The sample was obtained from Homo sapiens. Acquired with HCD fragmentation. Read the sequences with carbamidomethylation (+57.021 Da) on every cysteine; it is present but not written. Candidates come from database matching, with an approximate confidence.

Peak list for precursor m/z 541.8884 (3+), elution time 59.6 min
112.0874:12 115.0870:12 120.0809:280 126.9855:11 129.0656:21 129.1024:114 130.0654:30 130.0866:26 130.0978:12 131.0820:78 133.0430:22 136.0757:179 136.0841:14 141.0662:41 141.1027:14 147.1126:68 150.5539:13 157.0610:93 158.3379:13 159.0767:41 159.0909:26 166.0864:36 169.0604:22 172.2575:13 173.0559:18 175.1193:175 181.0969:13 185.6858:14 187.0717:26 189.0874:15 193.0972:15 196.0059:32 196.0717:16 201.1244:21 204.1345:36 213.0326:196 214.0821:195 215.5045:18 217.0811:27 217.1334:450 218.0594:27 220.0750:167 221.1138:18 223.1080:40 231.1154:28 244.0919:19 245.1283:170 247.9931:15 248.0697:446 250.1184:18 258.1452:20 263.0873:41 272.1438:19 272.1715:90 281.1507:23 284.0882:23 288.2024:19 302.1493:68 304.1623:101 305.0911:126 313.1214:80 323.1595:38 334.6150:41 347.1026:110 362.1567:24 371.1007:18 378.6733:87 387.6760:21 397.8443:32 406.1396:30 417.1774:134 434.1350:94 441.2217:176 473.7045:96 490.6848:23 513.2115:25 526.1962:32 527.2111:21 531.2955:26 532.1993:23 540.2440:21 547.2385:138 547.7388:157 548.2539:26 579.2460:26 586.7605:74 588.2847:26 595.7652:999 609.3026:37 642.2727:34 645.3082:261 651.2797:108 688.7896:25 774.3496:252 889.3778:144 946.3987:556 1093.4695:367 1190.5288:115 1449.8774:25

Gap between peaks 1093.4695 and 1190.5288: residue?
A gap of 97.0593 fits proline (P), residue mass 97.0528.

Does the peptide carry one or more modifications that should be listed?
No, there is none to report.

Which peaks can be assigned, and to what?
y1+ 175.1193, y2+ 304.1623, y3+ 441.2217, y3++ 221.1138, y4+ 588.2847, y5+ 645.3082, y5++ 323.1595, y6+ 774.3496, y6++ 387.6760, y7+ 889.3778, y8+ 946.3987, y8++ 473.7045, y9+ 1093.4695, y9++ 547.2385, y10+ 1190.5288, y10++ 595.7652, y12++ 688.7896, b2+ 248.0697, b3+ 305.0911, b4+ 434.1350, y6-H2O++ 378.6733, y10-H2O++ 586.7605, y11-H2O++ 651.2797, a2+ 220.0750, a4+ 406.1396, int(GE-CO) 159.0767, int(GE-H2O) 169.0604, int(GD) 173.0559, int(GE) 187.0717, int(PF-CO) 217.1334, int(CG) 218.0594, int(PF) 245.1283, int(PFG) 302.1493, int(CGE) 347.1026, int(PFGD) 417.1774, imm(R-NH3) 112.0874, imm(F) 120.0809, imm(C(cam)) 133.0430, y9++ isotope 547.7388

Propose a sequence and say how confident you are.
SCGEPFGDEGFHER, probability 99%

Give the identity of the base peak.
What appears at m/z 595.7652 is y10++, namely the last 10 residues (PFGDEGFHER), charge 2+.

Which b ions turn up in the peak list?
b2, b3 and b4.